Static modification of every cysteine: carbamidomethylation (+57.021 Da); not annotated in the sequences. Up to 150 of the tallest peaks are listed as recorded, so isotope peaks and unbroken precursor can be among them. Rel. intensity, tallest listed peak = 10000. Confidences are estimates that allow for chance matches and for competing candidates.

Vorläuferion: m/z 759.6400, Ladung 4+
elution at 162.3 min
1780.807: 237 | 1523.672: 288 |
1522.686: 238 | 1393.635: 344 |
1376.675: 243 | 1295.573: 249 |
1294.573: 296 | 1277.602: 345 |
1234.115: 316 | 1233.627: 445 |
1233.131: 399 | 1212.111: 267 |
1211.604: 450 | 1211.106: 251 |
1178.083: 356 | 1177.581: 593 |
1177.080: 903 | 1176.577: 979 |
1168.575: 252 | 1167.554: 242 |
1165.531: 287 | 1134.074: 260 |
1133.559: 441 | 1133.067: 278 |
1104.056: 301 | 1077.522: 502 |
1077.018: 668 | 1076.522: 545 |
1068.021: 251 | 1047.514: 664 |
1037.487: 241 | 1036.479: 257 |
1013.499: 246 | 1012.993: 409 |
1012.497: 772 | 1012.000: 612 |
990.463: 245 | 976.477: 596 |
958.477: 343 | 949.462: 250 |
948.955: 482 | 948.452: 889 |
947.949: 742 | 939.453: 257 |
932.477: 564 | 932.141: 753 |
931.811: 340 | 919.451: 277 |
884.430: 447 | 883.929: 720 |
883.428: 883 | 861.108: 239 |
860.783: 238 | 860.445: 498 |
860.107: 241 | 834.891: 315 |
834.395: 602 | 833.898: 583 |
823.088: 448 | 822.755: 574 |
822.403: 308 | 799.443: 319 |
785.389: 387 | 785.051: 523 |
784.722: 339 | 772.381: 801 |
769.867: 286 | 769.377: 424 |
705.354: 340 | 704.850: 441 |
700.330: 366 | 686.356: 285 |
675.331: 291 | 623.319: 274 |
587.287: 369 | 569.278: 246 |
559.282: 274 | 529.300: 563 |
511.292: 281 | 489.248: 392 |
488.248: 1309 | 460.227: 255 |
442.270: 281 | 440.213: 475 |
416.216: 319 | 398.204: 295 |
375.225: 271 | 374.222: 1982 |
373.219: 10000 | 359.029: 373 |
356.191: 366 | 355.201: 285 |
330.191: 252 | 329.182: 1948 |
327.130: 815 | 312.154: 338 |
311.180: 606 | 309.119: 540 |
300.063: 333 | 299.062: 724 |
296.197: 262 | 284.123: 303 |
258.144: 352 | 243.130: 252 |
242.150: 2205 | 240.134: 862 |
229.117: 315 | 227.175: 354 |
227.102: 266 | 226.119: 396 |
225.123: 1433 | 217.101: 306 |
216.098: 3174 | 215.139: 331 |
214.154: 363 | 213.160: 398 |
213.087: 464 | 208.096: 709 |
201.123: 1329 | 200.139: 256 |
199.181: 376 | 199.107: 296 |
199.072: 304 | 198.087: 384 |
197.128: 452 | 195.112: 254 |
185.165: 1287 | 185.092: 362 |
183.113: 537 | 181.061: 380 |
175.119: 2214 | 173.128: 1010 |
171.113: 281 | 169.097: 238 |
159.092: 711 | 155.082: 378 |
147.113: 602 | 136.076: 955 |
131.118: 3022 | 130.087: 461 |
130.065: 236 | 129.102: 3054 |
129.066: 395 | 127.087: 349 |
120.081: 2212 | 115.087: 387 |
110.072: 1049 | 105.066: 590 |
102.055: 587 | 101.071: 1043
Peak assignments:
175.12: y1 +R
373.22: y3 +PT
488.25: y4 +D
700.33: y6 +PD
559.28: y9++ +NFR
623.32: y10++ +K
704.85: y11++ +Y
769.38: y12++ +E
833.90: y13++ +E
883.43: y14++ +V
947.95: y15++ +E
1012.00: y16++ +K
1076.52: y17++ +E
1133.07: y18++ +L
1176.58: y19++ +S
784.72: y19+++
1233.13: y20++ +L
822.40: y20+++
860.11: y21+++ +L
932.14: y23+++ +SQ[Deamidated]
242.15: b2 +LQ
329.18: b3 +S
356.19: y3-NH3
939.45: y15-NH3++
1068.02: y17-NH3++
1167.55: y19-H2O++
225.12: b2-NH3
312.15: b3-NH3
440.21: b4-H2O
214.15: a2
171.11: int PT-CO
173.13: int LS-CO
183.11: int LS-H2O
185.09: int PD-CO
198.09: int QS-H2O
199.11: int PT
199.18: int LL-CO
201.12: int LS
213.09: int PD
216.10: int QS
227.18: int LL
229.12: int EV
240.13: int EK-H2O
258.14: int EK
101.07: Q immonium
102.06: E immonium
120.08: F immonium
136.08: Y immonium
217.10: int QS M+1
374.22: y3 M+1
375.23: y3 M+2
489.25: y4 M+1
705.35: y11++ M+1
785.05: y19+++ M+1
785.39: y19+++ M+2
834.40: y13++ M+1
834.89: y13++ M+2
860.45: y21+++ M+1
860.78: y21+++ M+2
883.93: y14++ M+1
884.43: y14++ M+2
932.48: y23+++ M+1
948.45: y15++ M+1
948.96: y15++ M+2
949.46: y15++ M+3
1012.50: y16++ M+1
1012.99: y16++ M+2
1013.50: y16++ M+3
1077.02: y17++ M+1
1077.52: y17++ M+2
1133.56: y18++ M+1
1177.08: y19++ M+1
1177.58: y19++ M+2
1178.08: y19++ M+3
1233.63: y20++ M+1
Proposed sequence: LQSQ[Deamidated]LLSLEKEVEEYKNFRPDDPTR (confidence 75%); else LQSQLLSLEKEVEEYKNFRPDDPTR at M+1 (confidence 25%)
Deamidation and a 13C precursor both add about 1 Da.

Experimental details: Sample from Homo sapiens. Nuclear protein extraction from stimulated PBMCs, tryptic digestion, LC-MS/MS on a Q Exactive high-resolution mass spectrometer. The sample: material: peripheral blood mononuclear cells; treatment: inflammatory stimulation; extract: nuclear proteins; method: Q Exactive LC-MS/MS. Digest: trypsin. The spectra were recorded with HCD fragmentation.